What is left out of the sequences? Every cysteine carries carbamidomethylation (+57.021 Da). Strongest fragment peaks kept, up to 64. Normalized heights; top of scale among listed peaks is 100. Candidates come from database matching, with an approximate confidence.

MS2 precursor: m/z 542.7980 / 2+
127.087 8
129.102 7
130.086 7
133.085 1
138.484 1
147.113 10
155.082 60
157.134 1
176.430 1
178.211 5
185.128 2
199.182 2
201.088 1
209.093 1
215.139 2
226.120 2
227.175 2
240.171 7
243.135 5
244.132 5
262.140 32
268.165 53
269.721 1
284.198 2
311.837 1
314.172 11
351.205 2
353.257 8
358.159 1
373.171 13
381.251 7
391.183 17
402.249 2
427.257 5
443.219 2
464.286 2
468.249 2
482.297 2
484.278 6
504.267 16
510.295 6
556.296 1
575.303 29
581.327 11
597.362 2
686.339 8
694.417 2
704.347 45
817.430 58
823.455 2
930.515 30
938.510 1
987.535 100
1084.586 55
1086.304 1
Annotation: {"y1": 147.113, "y2": 262.140, "y3": 391.183, "y4": 504.267, "y5": 575.303, "y6": 704.347, "y7": 817.430, "y8": 930.515, "y9": 987.535, "b2": 155.082, "b3": 268.165, "b4": 381.251, "b5": 510.295, "b6": 581.327, "b7": 694.417, "b8": 823.455, "y1-H2O": 129.102, "y1-NH3": 130.086, "y2-H2O": 244.132, "y3-H2O": 373.171, "y6-H2O": 686.339, "a2": 127.087, "a3": 240.171, "a4": 353.257, "a5": 482.297, "parent": 1084.586, "AL-CO internal": 157.134, "AL internal": 185.128, "LL-CO internal": 199.182, "EA internal": 201.088, "LE-CO internal": 215.139, "LL internal": 227.175, "LE internal": 243.135, "GLL internal": 284.198, "LEA internal": 314.172, "LED internal": 358.159, "LLEA internal": 427.257}
Best hit: PGLLEALEDK - almost certain, 99%
Theoretical neutral mass: 1083.5812 Da; Mass error: +0.2 ppm; Intensity explained: 95%; Bonds covered: 9 of 9; From protein: Sulfide:quinone oxidoreductase, mitochondrial (LOC113494746, A0A7E5VLC4); Species: Trichoplusia ni; Observed mass: 1083.581 Da; Order taken from the database: none

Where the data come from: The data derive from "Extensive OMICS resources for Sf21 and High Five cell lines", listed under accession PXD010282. The study covers Spodoptera frugiperda and Trichoplusia ni. Sample conditions: strain: High Five; material: cells; extract: tryptic peptides, high pH reversed-phase prefractionated; method: MaxQuant Andromeda peak list, HCD FTMS. Cleavage enzyme: trypsin. The peak lists were processed by MaxQuant, which moves fragments of known charge to their 1+ m/z.